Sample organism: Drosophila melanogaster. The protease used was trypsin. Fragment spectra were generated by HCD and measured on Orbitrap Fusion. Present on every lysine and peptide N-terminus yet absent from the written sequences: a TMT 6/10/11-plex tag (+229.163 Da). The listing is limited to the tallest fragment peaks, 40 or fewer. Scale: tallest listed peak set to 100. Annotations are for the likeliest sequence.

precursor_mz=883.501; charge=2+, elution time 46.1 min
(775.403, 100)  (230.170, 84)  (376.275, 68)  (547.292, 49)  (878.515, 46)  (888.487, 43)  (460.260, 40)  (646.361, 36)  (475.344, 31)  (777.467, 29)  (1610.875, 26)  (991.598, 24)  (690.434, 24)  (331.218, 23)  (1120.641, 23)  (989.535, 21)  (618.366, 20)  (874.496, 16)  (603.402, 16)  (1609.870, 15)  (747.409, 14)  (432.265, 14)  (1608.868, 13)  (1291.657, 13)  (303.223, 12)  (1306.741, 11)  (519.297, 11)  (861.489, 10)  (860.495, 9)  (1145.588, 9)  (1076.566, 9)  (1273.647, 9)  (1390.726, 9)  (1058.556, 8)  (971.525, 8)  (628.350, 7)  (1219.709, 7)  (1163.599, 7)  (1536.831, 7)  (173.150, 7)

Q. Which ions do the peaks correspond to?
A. 230.170 is intact tag, 303.223 is a1, 331.218 is b1, 376.275 is y1, 432.265 is a2, 460.260 is b2, 475.344 is y2, 519.297 is a3, 547.292 is b3, 603.402 is y3, 618.366 is a4, 628.350 is b4-H2O, 646.361 is b4, 690.434 is y4, 747.409 is a5, 775.403 is b5, 777.467 is y5, 860.495 is y6-H2O, 861.489 is y6-NH3, 874.496 is precursor-H2O++, 878.515 is y6, 888.487 is b6, 971.525 is b7-H2O, 989.535 is b7, 991.598 is y7, 1058.556 is b8-H2O, 1076.566 is b8, 1120.641 is y8, 1145.588 is b9-H2O, 1163.599 is b9, 1219.709 is y9, 1273.647 is b10-H2O, 1291.657 is b10, 1306.741 is y10, 1390.726 is b11

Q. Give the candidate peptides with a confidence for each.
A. TESVEITSSQVK, 0.99